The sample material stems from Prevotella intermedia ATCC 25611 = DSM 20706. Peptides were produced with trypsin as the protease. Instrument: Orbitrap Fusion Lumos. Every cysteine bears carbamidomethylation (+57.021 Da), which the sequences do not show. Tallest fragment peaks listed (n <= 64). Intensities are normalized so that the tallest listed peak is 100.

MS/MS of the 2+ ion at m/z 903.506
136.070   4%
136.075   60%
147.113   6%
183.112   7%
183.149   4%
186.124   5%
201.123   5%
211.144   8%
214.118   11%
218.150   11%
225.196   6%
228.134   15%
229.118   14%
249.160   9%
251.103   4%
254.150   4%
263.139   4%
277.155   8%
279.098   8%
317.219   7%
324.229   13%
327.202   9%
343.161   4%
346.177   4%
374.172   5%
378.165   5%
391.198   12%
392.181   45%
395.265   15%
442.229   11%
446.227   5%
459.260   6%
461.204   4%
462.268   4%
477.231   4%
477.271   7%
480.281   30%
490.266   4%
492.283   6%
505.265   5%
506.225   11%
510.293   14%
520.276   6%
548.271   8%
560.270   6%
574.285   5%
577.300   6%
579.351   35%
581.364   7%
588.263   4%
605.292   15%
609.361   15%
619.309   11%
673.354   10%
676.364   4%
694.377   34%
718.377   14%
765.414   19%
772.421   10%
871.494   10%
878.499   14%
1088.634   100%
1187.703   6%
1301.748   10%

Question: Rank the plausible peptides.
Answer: LDYINVPILAN(deam)VYVAK (0.99)

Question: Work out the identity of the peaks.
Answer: 136.075 is imm. Y, 147.113 is y1, 183.149 is int. PI-CO, 186.124 is int. NV-CO, 201.123 is a2, 211.144 is int. PI, 214.118 is int. NV, 218.150 is y2, 228.134 is int. IN, 229.118 is b2, 249.160 is int. YI-CO, 251.103 is int. DY-CO, 263.139 is int. VY, 277.155 is int. YI, 279.098 is int. DY, 317.219 is y3, 324.229 is int. PIL, 327.202 is int. INV, 374.172 is b3-H2O, 378.165 is int. N(deam)VY, 391.198 is int. YIN, 392.181 is b3, 395.265 is int. PILA, 462.268 is y4-H2O, 477.231 is int. N(deam)VYV, 477.271 is a4, 480.281 is y4, 490.266 is int. YINV, 505.265 is b4, 506.225 is int. DYIN, 510.293 is int. PILAN(deam), 579.351 is y5, 609.361 is int. PILAN(deam)V, 619.309 is b5, 694.377 is y6, 718.377 is b6, 765.414 is y7, 878.499 is y8, 1088.634 is y10, 1187.703 is y11, 1301.748 is y12

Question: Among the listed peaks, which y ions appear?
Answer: y1, y2, y3, y4, y5, y6, y7, y8, y10, y11 and y12.

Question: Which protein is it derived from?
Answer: Outer membrane protein beta-barrel domain-containing protein (CTM62_11425, A0A2D3L9X3), residues 95 to 110 (shared; other genes: 10).